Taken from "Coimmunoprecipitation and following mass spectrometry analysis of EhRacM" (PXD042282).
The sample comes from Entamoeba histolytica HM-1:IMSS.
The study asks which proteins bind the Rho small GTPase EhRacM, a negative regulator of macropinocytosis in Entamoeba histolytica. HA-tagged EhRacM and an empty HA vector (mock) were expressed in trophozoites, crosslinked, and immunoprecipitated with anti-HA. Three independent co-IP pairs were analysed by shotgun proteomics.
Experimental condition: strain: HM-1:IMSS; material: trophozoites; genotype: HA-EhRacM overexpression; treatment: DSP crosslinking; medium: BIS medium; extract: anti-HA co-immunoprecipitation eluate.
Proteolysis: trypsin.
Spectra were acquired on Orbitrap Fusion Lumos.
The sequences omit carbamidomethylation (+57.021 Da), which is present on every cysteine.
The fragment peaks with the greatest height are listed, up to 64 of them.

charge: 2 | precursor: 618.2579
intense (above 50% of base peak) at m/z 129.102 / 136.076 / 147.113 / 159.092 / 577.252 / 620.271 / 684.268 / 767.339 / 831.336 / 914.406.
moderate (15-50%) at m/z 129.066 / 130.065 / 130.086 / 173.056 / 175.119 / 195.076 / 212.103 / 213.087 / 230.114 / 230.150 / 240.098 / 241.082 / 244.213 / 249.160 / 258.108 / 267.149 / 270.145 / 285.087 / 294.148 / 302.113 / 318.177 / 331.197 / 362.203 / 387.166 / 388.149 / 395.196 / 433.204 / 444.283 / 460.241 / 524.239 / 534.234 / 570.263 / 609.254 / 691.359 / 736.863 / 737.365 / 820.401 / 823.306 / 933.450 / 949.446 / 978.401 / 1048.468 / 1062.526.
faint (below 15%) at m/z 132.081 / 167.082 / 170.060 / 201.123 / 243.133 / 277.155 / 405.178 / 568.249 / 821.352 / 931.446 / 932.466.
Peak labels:
mz,ion
147.113,y1 +K
294.148,y2 +M[Oxidation]
395.196,y3 +T
524.239,y4 +E
684.268,y5 +C
831.336,y6 +F
978.401,y7 +F
258.108,b2 +QE
405.178,b3 +F
129.102,y1-H2O
130.086,y1-NH3
230.150,y2-CH4SO
331.197,y3-CH4SO
460.241,y4-CH4SO
620.271,y5-CH4SO
767.339,y6-CH4SO
914.406,y7-CH4SO
240.098,b2-H2O
241.082,b2-NH3
387.166,b3-H2O
388.149,b3-NH3
534.234,b4-H2O
823.306,b6-H2O
230.114,a2
609.254,parent-H2O^2
Best match: QEFFCETM[Oxidation]K
Est. probability: 0.99
Theoretical neutral mass: 1234.4998 Da; Intensity explained: 49%; Bond coverage: 7 of 8; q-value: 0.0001; Precursor neutral mass: 1234.501 Da
Looks chimeric with: SSLEESLESQK/2 at m/z 618.80, with y3 362.203, y6 691.359, y7 820.401, y8 949.446, y9 1062.526